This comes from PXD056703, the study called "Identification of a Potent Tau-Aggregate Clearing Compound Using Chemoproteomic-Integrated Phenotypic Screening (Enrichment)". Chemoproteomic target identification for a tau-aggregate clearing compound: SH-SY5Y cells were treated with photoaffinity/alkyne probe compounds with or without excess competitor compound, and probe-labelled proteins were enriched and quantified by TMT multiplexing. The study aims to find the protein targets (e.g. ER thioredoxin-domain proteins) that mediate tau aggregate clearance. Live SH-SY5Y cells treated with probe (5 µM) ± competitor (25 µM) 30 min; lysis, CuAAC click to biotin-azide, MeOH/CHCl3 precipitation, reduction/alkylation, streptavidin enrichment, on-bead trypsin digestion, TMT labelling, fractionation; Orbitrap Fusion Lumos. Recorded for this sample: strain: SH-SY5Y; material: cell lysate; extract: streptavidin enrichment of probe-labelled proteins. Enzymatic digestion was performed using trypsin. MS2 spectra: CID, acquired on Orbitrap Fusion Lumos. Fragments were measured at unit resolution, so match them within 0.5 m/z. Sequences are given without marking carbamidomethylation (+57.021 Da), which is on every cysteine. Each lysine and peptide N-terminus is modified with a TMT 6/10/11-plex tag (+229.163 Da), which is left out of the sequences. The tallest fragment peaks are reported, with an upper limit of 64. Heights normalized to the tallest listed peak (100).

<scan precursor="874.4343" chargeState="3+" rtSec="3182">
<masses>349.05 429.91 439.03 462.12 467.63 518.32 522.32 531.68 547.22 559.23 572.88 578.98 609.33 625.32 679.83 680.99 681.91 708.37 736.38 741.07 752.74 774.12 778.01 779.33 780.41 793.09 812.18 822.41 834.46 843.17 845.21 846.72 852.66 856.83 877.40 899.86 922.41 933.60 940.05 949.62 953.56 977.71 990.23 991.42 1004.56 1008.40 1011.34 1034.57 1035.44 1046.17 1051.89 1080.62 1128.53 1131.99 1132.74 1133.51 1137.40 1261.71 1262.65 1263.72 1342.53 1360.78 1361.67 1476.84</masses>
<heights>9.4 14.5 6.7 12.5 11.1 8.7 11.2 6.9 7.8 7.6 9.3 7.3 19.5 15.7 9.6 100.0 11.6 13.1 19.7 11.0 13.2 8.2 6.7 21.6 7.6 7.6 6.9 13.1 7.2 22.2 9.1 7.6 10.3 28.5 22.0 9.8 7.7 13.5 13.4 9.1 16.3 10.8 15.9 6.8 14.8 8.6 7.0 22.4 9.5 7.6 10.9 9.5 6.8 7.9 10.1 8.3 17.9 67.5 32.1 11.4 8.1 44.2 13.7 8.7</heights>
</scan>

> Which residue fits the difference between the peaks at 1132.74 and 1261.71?
The gap amounts to 128.97; the matching residue is glutamate (E) at residue mass 129.04.

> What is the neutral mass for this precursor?
2620.281 Da, i.e. (m/z − 1.00728) × 3.

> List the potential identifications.
SPGPGPGPGAGAEPGATGGSSHFISSR
Reliability: 99%

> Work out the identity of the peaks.
349.05 y3; 462.12 y4; 609.33 y5; 625.32 b5; 679.83 b14 2+; 680.99 y14 2+; 708.37 b15 2+; 779.33 b7; 780.41 b7 iso1; 845.21 y18 2+; 922.41 y20 2+; 933.60 b9; 977.71 y9; 990.23 y22-H2O 2+; 1004.56 b10; 1034.57 y10; 1035.44 y10 iso1; 1080.62 b23 2+; 1132.74 b12; 1137.40 b24 2+; 1261.71 b13; 1262.65 b13 iso1; 1360.78 y14; 1361.67 y14 iso1

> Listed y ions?
y3, y4, y5, y9, y10, y14, y18 and y20.

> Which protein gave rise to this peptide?
ATPase family AAA domain-containing protein 2B (ATAD2B, Q9ULI0), residues 16 to 42.

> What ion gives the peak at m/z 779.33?
At m/z 779.33: b7, corresponding to the first 7 residues (SPGPGPG), charge 1+.

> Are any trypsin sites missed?
None present.